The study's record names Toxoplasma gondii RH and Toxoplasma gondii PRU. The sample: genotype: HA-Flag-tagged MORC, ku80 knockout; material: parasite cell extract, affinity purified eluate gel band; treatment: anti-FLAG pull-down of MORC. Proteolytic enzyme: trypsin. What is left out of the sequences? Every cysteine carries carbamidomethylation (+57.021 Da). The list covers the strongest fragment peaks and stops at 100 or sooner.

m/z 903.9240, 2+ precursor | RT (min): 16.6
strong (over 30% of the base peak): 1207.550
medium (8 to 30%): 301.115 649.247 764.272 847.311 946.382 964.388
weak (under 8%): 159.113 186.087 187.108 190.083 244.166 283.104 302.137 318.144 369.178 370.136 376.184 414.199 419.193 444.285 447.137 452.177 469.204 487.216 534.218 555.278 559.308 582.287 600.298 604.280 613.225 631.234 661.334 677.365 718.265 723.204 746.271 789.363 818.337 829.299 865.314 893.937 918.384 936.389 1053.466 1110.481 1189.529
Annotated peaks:
* 244.166 = y2 +PK
* 444.285 = y4 +TV
* 559.308 = y5 +D
* 789.363 = y7 +DD
* 1053.466 = y9 +YT
* 1110.481 = y10 +G
* 1207.550 = y11 +P
* 604.280 = y11++
* 187.108 = b2 +SV
* 302.137 = b3 +D
* 487.216 = b5 +GQ
* 600.298 = b6 +L
* 1189.529 = y11-H2O
* 469.204 = b5-H2O
* 582.287 = b6-H2O
* 159.113 = a2
* 186.087 = int. GQ
* 301.115 = int. DGQ
* 318.144 = int. PGY
* 414.199 = int. DGQL
* 419.193 = int. PGYT
* 447.137 = int. TDDD
* 534.218 = int. PGYTD
* 649.247 = int. PGYTDD
What it could be:
* SVDGQLPGYTDDDTVPK: high, 99%
Elemental formula: C77H119N19O31 | Explained intensity: 57% | Bond coverage: 10 of 16 | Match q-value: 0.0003 | Order taken from the database: S1-V2, G4-Q5, Y9-T10, T14-V15, P16-K17